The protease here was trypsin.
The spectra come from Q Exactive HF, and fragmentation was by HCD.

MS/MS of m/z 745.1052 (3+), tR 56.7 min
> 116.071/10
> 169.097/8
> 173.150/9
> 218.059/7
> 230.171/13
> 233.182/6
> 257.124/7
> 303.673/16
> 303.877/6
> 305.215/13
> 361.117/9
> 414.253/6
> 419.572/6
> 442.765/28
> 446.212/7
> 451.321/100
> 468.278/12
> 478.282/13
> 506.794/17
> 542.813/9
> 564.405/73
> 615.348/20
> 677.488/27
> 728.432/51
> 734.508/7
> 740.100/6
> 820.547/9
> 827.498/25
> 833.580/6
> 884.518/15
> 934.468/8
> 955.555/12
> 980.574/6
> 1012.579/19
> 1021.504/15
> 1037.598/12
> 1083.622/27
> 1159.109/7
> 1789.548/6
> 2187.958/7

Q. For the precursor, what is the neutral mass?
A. With 1.00728 as the proton mass, (m/z − 1.00728) × 3 = 2232.294 Da.

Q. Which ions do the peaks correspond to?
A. 451.321 [y1 +K(+304.21)], 564.405 [y2 +L], 677.488 [y3 +L], 820.547 [y4 +E(+14.02)], 980.574 [y5 +C(+57.02)], 1037.598 [y6 +G], 468.278 [b1 +(+304.21)-Y], 615.348 [b2 +F], 728.432 [b3 +L], 827.498 [b4 +V], 884.518 [b5 +G], 955.555 [b6 +A], 1012.579 [b7 +G], 1083.622 [b8 +A], 218.059 [internal-GC(+57.02)], 257.124 [internal-GAGA], 361.117 [internal-GC(+57.02)E(+14.02)], 305.215 [whole tag]

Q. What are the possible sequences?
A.
1. (+304.21)-YFLVGAGAIGC(+57.02)E(+14.02)LLK(+304.21) | 90%